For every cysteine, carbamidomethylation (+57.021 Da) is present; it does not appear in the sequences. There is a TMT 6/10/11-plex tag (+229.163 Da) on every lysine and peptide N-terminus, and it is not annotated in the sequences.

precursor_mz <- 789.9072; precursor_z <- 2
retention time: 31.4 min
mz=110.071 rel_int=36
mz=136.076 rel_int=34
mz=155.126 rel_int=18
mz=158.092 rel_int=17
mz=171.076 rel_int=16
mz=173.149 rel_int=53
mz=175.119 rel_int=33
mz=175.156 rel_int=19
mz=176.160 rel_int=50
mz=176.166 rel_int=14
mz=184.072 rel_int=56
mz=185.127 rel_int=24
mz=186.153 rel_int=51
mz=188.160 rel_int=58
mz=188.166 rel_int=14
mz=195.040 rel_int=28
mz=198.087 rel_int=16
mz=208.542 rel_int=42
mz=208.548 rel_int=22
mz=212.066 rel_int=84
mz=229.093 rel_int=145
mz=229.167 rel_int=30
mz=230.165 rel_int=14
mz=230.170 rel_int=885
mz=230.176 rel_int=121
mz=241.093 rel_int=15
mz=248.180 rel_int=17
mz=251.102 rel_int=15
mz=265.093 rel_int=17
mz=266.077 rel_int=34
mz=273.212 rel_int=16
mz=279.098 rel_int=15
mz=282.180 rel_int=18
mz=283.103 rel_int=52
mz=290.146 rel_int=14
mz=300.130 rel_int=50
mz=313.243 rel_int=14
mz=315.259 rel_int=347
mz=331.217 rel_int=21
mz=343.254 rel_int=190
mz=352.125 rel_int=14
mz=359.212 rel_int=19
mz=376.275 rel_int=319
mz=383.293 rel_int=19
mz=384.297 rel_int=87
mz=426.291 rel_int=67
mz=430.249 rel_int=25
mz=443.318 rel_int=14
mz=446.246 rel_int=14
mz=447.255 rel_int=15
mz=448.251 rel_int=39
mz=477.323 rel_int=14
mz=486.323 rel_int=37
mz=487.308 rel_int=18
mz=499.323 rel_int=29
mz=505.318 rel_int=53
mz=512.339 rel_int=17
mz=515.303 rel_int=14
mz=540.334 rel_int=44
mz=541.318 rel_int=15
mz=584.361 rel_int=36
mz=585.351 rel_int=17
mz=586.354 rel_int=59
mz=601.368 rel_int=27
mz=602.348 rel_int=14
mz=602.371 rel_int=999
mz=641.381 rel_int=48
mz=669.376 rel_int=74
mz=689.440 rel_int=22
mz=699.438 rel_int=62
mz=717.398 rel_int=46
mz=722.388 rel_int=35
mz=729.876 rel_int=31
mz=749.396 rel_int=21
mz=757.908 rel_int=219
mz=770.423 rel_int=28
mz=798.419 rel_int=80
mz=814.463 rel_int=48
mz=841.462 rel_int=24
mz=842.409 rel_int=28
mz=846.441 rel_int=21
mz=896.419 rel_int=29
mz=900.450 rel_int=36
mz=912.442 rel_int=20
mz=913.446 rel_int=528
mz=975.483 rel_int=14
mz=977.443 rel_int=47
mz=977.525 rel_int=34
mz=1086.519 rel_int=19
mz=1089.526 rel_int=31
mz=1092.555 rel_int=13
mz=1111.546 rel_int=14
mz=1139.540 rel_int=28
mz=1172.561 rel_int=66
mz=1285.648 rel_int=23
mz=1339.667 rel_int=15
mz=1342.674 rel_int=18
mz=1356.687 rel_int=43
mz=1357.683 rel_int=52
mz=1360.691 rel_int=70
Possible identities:
#1 IM[Oxidation]NEEDPEK, 0.99
Modified residues: oxidation on M2; Formula: C61[13C]8H113N13[15N]2O24S; Theoretical neutral mass: 1577.8013 Da; Backbone bonds with an ion: 8 of 8; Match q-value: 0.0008; Protein match: PAT complex subunit CCDC47 (CCDC47, Q96A33); Position in protein: 444-452; Protein's organism: Homo sapiens; Observed mass: 1577.800 Da; Stretches of unproven order: none
Marked peaks: {"y_3": 602.371, "intact tag": 230.170, "b_6-CH4SO": 913.446, "a_1": 315.259, "y_1": 376.275, "p-CH4SO 2+": 757.908, "b_1": 343.254, "b_5-CH4SO": 798.419, "b_4-CH4SO": 669.376, "b_2-CH4SO": 426.291, "y_8-CH4SO": 1172.561, "y_2": 505.318, "b_6": 977.443, "y_4": 717.398, "b_3-CH4SO": 540.334, "y_3-H2O": 584.361, "y_7": 1089.526, "b_8-CH4SO": 1139.540, "y_5": 846.441, "y_2-H2O": 487.308, "y_6": 975.483}

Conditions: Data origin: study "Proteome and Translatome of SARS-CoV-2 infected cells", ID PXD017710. Source organism: Homo sapiens. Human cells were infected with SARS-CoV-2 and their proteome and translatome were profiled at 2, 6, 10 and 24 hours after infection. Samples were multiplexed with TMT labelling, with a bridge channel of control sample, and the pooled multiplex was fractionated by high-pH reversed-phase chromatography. Recorded for this sample: run type: fraction series; material: cells; fraction: 1. Digestion of the proteins employed trypsin. The spectra come from Q Exactive HF, and fragmentation was by HCD.